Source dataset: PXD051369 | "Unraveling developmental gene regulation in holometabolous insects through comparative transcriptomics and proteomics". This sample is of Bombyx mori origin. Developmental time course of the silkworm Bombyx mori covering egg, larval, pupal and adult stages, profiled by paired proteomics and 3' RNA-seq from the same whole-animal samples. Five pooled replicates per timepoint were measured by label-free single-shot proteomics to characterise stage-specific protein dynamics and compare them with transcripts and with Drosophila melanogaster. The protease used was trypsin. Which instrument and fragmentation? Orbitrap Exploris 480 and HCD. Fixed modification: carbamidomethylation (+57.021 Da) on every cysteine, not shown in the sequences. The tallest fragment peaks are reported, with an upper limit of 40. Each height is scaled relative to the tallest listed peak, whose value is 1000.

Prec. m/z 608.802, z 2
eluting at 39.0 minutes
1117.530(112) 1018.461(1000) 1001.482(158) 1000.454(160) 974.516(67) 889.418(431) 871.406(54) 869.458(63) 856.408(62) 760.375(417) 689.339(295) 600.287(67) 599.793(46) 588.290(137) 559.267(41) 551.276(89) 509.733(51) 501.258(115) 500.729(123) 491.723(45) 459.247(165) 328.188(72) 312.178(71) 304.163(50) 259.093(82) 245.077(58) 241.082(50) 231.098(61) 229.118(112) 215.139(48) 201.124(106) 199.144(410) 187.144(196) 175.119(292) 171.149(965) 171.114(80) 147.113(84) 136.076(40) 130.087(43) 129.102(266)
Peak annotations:
* 171.15 = a2
* 175.12 = y1
* 199.14 = b2
* 201.12 = int(VE-CO)
* 229.12 = int(VE)
* 231.10 = int(TE)
* 241.08 = int(EE-H2O)
* 259.09 = int(EE)
* 312.18 = y2
* 328.19 = b3
* 459.25 = y3
* 500.73 = y8-H2O(2+)
* 509.73 = y8(2+)
* 559.27 = y9(2+)
* 588.29 = y4
* 599.79 = precursor-H2O(2+)
* 600.29 = precursor-NH3(2+)
* 689.34 = y5
* 760.38 = y6
* 871.41 = y7-H2O
* 889.42 = y7
* 1000.45 = y8-H2O
* 1018.46 = y8
* 1117.53 = y9
Best candidate: VVEEATEFHR, probability 99%
Modified residues: none | Matched intensity: 78% | Cleavages seen: 9 of 9 | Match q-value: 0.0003 | Precursor neutral mass: 1215.589 Da | Order not fixed by the main ion series: none